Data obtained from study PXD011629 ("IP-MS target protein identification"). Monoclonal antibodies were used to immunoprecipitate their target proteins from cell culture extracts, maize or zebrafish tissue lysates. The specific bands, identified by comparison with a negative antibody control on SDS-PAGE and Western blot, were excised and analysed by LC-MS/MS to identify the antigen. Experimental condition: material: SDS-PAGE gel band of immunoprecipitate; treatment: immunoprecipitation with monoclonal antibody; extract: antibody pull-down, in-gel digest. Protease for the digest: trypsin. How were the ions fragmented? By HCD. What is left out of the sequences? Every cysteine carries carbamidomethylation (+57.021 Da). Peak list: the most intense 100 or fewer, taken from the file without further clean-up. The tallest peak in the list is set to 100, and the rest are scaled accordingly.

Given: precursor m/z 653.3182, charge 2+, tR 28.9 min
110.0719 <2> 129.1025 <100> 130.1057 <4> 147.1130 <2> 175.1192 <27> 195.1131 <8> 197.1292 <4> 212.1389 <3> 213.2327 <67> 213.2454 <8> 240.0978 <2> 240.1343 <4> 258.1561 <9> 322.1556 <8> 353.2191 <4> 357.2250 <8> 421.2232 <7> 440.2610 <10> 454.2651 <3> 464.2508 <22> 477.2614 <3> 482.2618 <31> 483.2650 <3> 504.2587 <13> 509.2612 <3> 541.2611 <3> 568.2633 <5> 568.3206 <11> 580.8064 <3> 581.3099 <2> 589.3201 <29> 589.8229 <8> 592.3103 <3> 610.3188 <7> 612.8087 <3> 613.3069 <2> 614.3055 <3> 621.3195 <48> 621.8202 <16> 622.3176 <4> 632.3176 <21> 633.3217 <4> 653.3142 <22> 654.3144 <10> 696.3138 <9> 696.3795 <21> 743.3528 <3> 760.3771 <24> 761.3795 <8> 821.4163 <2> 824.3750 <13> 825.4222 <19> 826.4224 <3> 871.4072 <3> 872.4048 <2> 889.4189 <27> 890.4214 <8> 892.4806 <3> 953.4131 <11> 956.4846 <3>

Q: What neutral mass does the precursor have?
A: Taking the proton mass 1.00728 off the m/z and then multiplying by 2 gives 1304.622 Da.

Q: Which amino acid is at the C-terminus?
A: Arginine, i.e. R.

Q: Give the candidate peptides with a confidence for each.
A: [Gln->pyro-Glu]-QLKEQQM[Oxidation]VM[Oxidation]R (almost certain)

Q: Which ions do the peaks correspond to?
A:
175.12,y1
197.13,a2
258.16,y2-CH4SO
322.16,y2
353.22,b3
357.23,y3-CH4SO
421.22,y3
454.27,a4
464.25,b4-H2O
482.26,b4
483.27,b4 isotope
504.26,y4-CH4SO
509.26,y8-CH4SO++
541.26,y8++
568.26,y4
592.31,b5-H2O
610.32,b5
621.32,parent-CH4SO++
621.82,parent-CH4SO++ isotope
622.32,parent-CH4SO++ 2nd isotope
632.32,y5-CH4SO
633.32,y5-CH4SO isotope
696.31,y5
760.38,y6-CH4SO
761.38,y6-CH4SO isotope
821.42,b7-CH4SO
824.38,y6
889.42,y7-CH4SO
890.42,y7-CH4SO isotope
953.41,y7